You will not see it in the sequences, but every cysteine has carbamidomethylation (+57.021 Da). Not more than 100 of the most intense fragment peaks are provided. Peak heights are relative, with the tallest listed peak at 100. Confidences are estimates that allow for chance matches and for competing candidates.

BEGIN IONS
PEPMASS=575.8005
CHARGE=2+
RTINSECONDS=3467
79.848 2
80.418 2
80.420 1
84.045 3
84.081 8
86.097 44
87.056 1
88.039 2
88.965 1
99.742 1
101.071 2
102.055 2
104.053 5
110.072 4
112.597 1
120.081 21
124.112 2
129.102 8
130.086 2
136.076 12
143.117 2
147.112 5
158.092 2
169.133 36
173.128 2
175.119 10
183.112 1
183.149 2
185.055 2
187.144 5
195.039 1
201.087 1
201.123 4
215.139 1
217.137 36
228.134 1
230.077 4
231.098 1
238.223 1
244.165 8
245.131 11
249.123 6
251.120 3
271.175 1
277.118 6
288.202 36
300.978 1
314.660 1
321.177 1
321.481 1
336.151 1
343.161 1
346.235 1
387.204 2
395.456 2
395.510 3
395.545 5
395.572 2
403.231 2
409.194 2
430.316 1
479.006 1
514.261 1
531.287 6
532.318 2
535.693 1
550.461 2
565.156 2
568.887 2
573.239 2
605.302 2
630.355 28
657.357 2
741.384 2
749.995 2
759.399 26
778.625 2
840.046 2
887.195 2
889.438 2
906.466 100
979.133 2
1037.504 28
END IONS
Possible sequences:
1) IMFEVQDLR	high
Calculated mass: 1149.5852 Da
Mass error: +1.1 ppm
Matched intensity: 69%
Precursor neutral mass: 1149.586 Da
Labelled peaks:
  84.045 imm(E-H2O)
  86.097 imm(L/I)
  88.039 imm(D)
  101.071 imm(Q)
  102.055 imm(E)
  104.053 imm(M)
  120.081 imm(F)
  158.092 y1-NH3
  175.119 y1
  217.137 a2
  228.134 internal-VQ
  245.131 b2
  249.123 internal-FE-CO
  271.175 y2-NH3
  277.118 internal-FE
  288.202 y2
  343.161 internal-VQD
  403.231 y3
  514.261 y4-NH3
  531.287 y4
  630.355 y5
  741.384 y6-H2O
  759.399 y6
  889.438 y7-NH3
  906.466 y7
  1037.504 y8

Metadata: The sample was obtained from Schistosoma mansoni. Sample details: material: esophageal fragment of adult worm; time: adult, 45 days after mouse infection. For digestion, trypsin was used. The peptides were measured on Q Exactive HF.